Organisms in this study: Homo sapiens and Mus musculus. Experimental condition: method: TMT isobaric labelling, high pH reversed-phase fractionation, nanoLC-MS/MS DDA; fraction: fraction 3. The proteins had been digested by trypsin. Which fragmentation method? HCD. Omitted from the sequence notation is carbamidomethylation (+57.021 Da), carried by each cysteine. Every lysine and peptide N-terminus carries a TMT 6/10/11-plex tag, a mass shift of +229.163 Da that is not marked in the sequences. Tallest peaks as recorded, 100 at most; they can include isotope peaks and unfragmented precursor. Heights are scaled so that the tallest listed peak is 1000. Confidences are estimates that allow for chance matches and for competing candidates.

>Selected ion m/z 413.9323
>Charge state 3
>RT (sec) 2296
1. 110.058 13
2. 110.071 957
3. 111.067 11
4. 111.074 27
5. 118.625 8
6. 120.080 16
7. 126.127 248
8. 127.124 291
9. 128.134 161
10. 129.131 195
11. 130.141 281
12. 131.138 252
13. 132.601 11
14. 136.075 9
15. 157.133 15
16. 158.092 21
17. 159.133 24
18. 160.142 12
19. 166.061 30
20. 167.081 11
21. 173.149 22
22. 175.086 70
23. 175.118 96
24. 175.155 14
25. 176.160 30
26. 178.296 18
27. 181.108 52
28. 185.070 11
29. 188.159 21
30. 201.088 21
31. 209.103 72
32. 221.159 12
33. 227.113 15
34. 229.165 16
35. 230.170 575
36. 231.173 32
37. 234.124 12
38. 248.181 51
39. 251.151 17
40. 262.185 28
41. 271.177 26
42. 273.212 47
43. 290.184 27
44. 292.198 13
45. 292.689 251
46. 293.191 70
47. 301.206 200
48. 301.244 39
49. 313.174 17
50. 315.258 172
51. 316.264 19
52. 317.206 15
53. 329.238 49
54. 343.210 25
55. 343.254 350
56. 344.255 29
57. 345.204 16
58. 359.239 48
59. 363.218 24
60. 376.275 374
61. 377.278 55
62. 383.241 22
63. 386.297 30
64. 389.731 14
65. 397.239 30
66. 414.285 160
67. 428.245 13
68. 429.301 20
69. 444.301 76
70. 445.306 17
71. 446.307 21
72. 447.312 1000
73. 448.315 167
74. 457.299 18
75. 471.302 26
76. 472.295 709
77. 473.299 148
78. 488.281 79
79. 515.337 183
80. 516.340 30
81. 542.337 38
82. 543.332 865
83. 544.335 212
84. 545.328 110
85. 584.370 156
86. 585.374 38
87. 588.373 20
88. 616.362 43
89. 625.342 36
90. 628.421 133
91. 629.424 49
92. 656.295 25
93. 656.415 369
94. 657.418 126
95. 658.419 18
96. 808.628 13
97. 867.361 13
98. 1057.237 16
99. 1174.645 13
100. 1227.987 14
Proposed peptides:
  IEALHAK 0.50
  LEAIHAK 0.45
Mass alone cannot separate the I and L versions.
Observed mass: 1238.775 Da
Annotated peaks (first sequence):
ion	m/z
imm(H)	110.071
imm(H) M+1	111.074
reporter	126.127
reporter	127.124
reporter	128.134
reporter	129.131
reporter	130.141
reporter	131.138
internal HA-28	181.108
internal EA	201.088
internal HA	209.103
cleaved tag	230.170
cleaved tag M+1	231.173
internal LH	251.151
y3^2	292.689
y3^2 M+1	293.191
a1	315.258
a1 M+1	316.264
b1	343.254
b1 M+1	344.255
y1	376.275
y1 M+1	377.278
b5^2	397.239
y2-18	429.301
a2	444.301
a2 M+1	445.306
y2	447.312
y2 M+1	448.315
b2	472.295
b2 M+1	473.299
a3	515.337
a3 M+1	516.340
b3	543.332
b3 M+1	544.335
y3	584.370
y3 M+1	585.374
a4	628.421
a4 M+1	629.424
b4	656.415
b4 M+1	657.418
b4 M+2	658.419